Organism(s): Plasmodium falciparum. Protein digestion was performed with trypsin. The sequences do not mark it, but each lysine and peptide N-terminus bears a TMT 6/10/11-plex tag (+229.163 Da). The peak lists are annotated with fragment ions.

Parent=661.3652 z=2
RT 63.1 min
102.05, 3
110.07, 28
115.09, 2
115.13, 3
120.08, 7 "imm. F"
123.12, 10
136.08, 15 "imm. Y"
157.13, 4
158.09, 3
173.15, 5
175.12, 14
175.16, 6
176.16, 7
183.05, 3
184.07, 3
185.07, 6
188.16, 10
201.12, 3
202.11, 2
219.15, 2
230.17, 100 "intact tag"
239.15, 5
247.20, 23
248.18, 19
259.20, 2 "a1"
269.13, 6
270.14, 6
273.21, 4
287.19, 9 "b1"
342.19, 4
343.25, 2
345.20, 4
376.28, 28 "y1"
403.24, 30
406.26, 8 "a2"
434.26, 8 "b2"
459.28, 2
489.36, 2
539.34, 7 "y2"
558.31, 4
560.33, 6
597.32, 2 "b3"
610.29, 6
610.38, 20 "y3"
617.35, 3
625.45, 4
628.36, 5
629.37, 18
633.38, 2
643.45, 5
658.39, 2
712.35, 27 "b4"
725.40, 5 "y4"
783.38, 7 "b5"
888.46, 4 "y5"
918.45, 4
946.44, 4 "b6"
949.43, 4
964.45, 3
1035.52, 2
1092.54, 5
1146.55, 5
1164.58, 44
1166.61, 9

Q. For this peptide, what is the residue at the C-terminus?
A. That is lysine (K).

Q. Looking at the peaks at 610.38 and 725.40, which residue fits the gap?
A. A gap of 115.02 fits aspartate (D), residue mass 115.03.

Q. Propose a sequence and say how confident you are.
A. GFYDAYK (99%)

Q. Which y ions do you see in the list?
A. y1, y2, y3, y4 and y5.

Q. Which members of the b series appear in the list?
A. b1, b2, b3, b4, b5 and b6.

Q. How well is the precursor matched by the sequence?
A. With a calculated m/z of 661.3633, the error comes to +2.9 ppm.

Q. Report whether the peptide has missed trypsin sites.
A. No, none.